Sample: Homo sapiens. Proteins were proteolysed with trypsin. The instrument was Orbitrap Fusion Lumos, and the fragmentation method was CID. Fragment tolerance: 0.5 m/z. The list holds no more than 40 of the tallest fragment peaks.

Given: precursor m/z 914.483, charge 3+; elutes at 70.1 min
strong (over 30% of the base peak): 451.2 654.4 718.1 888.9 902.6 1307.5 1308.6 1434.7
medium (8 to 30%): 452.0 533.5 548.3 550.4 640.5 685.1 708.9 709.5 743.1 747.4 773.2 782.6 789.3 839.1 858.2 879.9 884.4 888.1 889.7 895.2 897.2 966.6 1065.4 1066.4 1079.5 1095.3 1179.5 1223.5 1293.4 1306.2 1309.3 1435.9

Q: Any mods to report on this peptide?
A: Yes, this peptide has a TMTpro tag on the N-terminus and a TMTpro tag on K18.

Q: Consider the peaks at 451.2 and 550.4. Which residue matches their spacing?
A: Observed 99.2, residue mass 99.1, matched to valine (V).

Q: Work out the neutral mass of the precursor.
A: Applying (m/z − 1.00728) × 3 yields 2740.427 Da.

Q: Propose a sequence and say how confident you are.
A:
1. [TMTpro]-NQLEIYNQPNQEGPFDVK[TMTpro], probability 0.99

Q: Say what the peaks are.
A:
  451.2 y1
  452.0 y1 iso1
  548.3 y7^2
  550.4 y2
  654.4 b8^2
  708.9 y10-H2O^2
  718.1 y10^2
  789.3 b4
  839.1 y12^2
  884.4 b5-H2O
  888.9 b12^2
  902.6 b5
  966.6 y6
  1065.4 b6
  1066.4 b6 iso1
  1095.3 y7
  1179.5 b7
  1223.5 y8
  1307.5 b8
  1308.6 b8 iso1
  1434.7 y10

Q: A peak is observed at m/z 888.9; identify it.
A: The peak at m/z 888.9 is assigned to b12^2, which represents the first 12 residues (NQLEIYNQPNQE), charge 2+.

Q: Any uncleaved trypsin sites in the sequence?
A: Missed sites: 0.

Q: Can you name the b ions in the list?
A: b4, b5, b6, b7, b8 and b12.